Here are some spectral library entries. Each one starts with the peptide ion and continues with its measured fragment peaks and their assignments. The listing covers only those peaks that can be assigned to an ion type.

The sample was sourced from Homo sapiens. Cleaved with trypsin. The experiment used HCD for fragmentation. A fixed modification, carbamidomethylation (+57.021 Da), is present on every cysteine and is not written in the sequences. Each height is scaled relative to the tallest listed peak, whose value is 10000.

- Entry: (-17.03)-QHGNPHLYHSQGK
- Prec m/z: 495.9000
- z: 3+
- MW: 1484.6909
m/z;INTENSITY;assignment
110.072;10000;H immonium
129.102;6211;y1-H2O
130.087;1185;y1-NH3
136.076;1733;Y immonium
147.113;1490;y1
204.134;1599;y2
207.124;1236;PH-CO internal
216.099;945;SQ internal
221.103;4067;a2
235.119;1340;PH internal
249.098;4248;b2
301.129;1174;YH internal
306.121;814;b3
315.168;631;y3-NH3
327.642;849;b6++
332.195;608;y3
392.167;1105;a4
419.226;1689;y4
420.162;2306;b4
556.284;927;y5
626.276;712;a6
654.274;941;b6
719.341;1107;y6
832.427;1144;y7
//
Chance of being right: 90%

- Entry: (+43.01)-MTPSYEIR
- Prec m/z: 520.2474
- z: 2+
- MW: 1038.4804
m/z;INTENSITY;assignment
136.076;1425;Y immonium
147.059;2295;a1
157.097;660;PS-CO internal
175.054;4436;b1
175.119;2404;y1
185.092;793;PS internal
276.102;687;b2
288.203;3740;y2
382.701;3469;y6++
417.247;1168;y3
477.199;740;PSYE internal
580.310;2515;y4
667.342;6187;y5
764.395;10000;y6
865.443;1588;y7
//
Chance of being right: 99%

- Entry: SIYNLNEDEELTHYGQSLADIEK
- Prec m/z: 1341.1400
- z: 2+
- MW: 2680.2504
m/z;INTENSITY;assignment
129.103;3852;y1-H2O
136.076;7276;Y immonium
147.113;4405;y1
173.129;4520;a2
201.124;4414;b2
258.146;4301;y2-H2O
276.156;3423;y2
278.115;5453;YN internal
389.241;6813;y3
478.228;4376;b4
504.268;4655;y4
575.303;6538;y5
591.314;2922;b5
775.421;4320;y7
960.503;10000;y9
1045.991;2657;y18++
1102.530;2951;y19++
1123.567;8500;y10
1159.545;3481;y20++
1241.078;2917;y21++
1260.628;8095;y11
1361.679;6924;y12
1474.769;3652;y13
1847.872;2811;y16
2090.949;2623;y18
2091.937;3681;y18 13C
//
Chance of being right: 90%